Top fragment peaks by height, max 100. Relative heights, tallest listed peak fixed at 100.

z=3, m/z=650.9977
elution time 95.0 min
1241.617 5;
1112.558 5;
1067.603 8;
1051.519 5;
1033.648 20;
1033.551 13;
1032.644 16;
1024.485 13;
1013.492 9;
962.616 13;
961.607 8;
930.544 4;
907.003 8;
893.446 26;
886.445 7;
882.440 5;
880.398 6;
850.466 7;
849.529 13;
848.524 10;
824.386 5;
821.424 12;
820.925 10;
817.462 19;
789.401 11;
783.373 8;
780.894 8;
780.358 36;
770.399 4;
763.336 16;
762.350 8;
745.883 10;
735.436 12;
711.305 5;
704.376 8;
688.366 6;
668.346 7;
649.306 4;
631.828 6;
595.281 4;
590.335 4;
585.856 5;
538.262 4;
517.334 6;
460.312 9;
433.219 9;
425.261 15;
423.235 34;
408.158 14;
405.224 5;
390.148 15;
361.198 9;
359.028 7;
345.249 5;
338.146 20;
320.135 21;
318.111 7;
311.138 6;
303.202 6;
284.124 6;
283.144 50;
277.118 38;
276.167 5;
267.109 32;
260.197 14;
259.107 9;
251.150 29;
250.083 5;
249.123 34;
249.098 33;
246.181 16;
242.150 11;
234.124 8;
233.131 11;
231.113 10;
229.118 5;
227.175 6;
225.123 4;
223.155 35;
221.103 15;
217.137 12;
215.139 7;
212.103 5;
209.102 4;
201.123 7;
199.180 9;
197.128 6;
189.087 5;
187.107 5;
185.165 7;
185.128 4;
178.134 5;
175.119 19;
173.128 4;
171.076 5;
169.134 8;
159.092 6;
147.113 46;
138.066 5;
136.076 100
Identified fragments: 136.076 imm. Y | 283.144 a2 | 147.113 y1 | 817.462 y7 | 246.181 y2 | 821.424 y14(2+) 13C | 820.925 y14(2+) | 704.376 y6 | 1067.603 y9 | 311.138 b2 | 345.249 y3 | 173.128 y3(2+) | 930.544 y8 | 770.399 y13(2+) | 590.335 y5
Match: YFTDQTQHILNNMVVK
Reliability: 99%
Calculated mass: 1949.9669 Da
Error: +2.2 ppm
Backbone bonds with an ion: 10 of 15
Taxon: Dicentrarchus labrax
Observed mass: 1949.971 Da
Order taken from the database: Y1-F2, D4-Q7, N12-M13

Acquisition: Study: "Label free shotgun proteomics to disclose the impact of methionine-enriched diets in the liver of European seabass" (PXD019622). Sample origin: Dicentrarchus labrax. European seabass juveniles were fed plant-based diets with four dietary methionine levels (0.77%, 1%, 1.36% and 1.66% w/w; 1% is the reference diet) for 85 days in triplicate tanks. Liver proteomes of three fish per tank (nine per diet) were compared by label-free shotgun proteomics to assess the hepatic response to methionine supplementation. Protease for the digest: trypsin. Spectra from Q Exactive.